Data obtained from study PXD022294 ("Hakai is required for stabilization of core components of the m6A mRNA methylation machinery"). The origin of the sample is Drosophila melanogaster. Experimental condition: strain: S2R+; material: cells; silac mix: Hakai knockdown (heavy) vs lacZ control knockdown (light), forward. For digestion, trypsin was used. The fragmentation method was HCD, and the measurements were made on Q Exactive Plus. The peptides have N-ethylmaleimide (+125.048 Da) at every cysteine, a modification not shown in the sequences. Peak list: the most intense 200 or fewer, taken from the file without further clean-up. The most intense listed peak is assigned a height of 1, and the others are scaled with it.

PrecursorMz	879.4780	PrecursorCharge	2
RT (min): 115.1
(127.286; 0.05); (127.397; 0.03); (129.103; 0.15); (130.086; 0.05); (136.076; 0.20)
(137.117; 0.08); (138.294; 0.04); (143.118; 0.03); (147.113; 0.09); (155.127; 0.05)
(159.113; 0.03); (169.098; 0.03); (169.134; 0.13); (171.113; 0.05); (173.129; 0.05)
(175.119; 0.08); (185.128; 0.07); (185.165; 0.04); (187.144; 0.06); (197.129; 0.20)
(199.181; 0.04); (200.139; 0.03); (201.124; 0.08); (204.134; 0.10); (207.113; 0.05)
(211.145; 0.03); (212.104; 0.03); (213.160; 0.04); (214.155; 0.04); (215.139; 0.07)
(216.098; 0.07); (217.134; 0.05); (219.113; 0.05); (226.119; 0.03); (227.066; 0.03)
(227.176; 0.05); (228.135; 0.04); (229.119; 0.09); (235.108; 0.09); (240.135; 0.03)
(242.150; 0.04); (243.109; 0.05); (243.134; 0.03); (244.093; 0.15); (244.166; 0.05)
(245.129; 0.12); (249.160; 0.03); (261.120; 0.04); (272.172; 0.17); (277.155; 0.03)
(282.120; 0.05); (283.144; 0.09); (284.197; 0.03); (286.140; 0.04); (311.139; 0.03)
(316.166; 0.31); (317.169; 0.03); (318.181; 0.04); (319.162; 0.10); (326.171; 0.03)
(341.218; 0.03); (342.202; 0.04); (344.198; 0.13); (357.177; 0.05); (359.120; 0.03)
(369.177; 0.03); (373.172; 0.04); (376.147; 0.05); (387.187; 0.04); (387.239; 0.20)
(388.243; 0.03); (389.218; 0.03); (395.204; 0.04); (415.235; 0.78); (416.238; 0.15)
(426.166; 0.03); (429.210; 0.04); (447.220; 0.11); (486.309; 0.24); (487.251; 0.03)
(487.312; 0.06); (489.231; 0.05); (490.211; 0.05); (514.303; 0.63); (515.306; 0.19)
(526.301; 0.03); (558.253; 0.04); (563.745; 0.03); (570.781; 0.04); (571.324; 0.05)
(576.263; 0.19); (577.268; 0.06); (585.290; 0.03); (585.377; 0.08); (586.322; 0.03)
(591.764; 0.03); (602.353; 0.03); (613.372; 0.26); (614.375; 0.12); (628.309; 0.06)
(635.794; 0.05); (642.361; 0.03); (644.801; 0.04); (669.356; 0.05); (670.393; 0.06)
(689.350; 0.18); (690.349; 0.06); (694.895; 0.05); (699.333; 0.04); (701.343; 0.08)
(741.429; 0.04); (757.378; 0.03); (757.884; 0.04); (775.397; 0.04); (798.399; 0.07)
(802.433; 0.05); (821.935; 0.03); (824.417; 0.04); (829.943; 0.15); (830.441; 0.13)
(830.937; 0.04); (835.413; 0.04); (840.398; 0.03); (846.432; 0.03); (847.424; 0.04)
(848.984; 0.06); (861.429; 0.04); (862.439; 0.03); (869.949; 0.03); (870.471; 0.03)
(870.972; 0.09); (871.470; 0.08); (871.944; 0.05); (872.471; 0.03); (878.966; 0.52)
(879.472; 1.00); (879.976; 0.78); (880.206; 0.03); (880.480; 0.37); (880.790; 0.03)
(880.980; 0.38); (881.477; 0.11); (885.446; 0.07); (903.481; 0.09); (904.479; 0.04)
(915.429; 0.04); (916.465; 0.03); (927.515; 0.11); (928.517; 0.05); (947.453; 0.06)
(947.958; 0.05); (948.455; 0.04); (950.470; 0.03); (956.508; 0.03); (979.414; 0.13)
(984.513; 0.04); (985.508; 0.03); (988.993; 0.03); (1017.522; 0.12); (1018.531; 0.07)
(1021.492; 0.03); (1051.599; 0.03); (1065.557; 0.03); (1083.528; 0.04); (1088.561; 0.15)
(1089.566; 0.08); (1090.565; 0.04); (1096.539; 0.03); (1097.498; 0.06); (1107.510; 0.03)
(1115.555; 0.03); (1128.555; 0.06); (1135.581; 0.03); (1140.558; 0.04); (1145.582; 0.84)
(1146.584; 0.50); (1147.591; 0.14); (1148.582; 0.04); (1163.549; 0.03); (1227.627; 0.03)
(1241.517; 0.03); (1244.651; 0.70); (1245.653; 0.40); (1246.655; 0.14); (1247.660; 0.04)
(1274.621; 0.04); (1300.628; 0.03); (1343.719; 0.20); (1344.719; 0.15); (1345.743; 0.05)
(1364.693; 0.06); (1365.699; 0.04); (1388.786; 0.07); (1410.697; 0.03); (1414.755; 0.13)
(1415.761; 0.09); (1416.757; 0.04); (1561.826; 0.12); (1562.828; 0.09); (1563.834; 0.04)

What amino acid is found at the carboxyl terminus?
Lysine, K.

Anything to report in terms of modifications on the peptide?
No modifications to list.

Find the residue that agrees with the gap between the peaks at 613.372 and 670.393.
The gap comes to 57.021. The residue that fits is glycine (G), residue mass 57.021.

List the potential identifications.
1. VPFAVVGANTIIEQDGK: 99%

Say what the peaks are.
y1+ 147.113
y2+ 204.134
y3+ 319.162
y4+ 447.220
y5+ 576.263
y6+ 689.350
y7+ 802.433
y8+ 903.481
y9+ 1017.522
y10+ 1088.561
y11+ 1145.582
y12+ 1244.651
y13+ 1343.719
y14+ 1414.755
y15+ 1561.826
y16++ 829.943
b2+ 197.129
b3+ 344.198
b4+ 415.235
b5+ 514.303
b6+ 613.372
b7+ 670.393
b8+ 741.429
y1-H2O+ 129.103
y1-NH3+ 130.086
y4-H2O+ 429.210
y5-H2O+ 558.253
y11-NH3+ 1128.555
y12-NH3+ 1227.627
b11-H2O+ 1051.599
a2+ 169.134
a4+ 387.239
a5+ 486.309
a6+ 585.377
precursor-H2O++ 870.471
precursor-NH3++ 870.972
precursor++ 879.472
int(AV-CO) 143.118
int(AV) 171.113
int(TI-CO) 187.144
int(II-CO) 199.181
int(TI) 215.139
int(NT) 216.098
int(PF-CO) 217.134
int(FA) 219.113
int(II) 227.176
int(VGA) 228.135
int(GAN) 243.109
int(IE) 243.134
int(QD) 244.093
int(PF) 245.129
int(PFA) 316.166
int(FAV) 318.181
int(PFAVVG) 571.324
int(PFA) isotope 317.169
a4+ isotope 388.243
b4+ isotope 416.238
a5+ isotope 487.312
b5+ isotope 515.306
y5+ isotope 577.268
b6+ isotope 614.375
y6+ isotope 690.349
y16++ isotope 830.441
y16++ 2nd isotope 830.937
precursor-NH3++ isotope 871.470
precursor++ isotope 879.976
precursor++ 2nd isotope 880.480
precursor++ 3rd isotope 880.980
y8+ isotope 904.479
y9+ isotope 1018.531
y10+ isotope 1089.566
y10+ 2nd isotope 1090.565
y11+ isotope 1146.584
y11+ 2nd isotope 1147.591
y12+ isotope 1245.653
y12+ 2nd isotope 1246.655
y12+ 3rd isotope 1247.660
y13+ isotope 1344.719
y14+ isotope 1415.761
y14+ 2nd isotope 1416.757
y15+ isotope 1562.828
y15+ 2nd isotope 1563.834

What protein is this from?
Protein peanut (pnut, P40797), residues 339 to 355.